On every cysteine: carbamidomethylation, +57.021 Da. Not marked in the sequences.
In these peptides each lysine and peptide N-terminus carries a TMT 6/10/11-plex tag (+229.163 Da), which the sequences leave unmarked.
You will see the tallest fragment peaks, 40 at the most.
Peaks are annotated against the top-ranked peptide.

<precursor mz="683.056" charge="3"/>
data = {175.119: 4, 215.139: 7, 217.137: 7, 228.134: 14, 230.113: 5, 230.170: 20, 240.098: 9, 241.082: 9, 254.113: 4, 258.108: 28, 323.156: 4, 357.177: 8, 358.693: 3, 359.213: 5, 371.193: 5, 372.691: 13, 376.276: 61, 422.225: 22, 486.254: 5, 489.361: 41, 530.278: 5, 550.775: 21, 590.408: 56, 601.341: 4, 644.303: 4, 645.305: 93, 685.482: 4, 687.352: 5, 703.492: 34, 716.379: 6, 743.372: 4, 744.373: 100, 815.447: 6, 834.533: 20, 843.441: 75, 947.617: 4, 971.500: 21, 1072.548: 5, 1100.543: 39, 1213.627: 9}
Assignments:
376.276: y1 +K
489.361: y2 +L
590.408: y3 +T
703.492: y4 +L
834.533: y5 +M
947.617: y6 +L
359.213: b1 +E
530.278: b3 +GN
645.305: b4 +D
744.373: b5 +V
843.441: b6 +V
971.500: b7 +Q
1100.543: b8 +E
1213.627: b9 +L
685.482: y4-H2O
716.379: a5
815.447: a6
1072.548: a8
215.139: internal-LT
228.134: internal-VQ
230.113: internal-QE-CO
240.098: internal-QE-H2O
258.108: internal-QE
357.177: internal-VQE
371.193: internal-QEL
230.170: whole tag
Leading candidate: EGNDVVQELMLTLK 0.99
Chemical formula: C84[13C]8H157N19[15N]2O28S; From protein: Family with sequence similarity 98, member C (Fam98c, F1LQ27); Neutral mass: 2046.146 Da; Order not shown by the fragments: G2-N3

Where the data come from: The origin of the sample is Rattus norvegicus. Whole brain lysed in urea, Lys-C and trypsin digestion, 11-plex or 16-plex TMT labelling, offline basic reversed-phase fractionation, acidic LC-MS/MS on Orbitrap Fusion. Sample details: material: whole brain. Digestion protease: trypsin. The peptide ions were fragmented by HCD; the mass spectrometer was Orbitrap Fusion.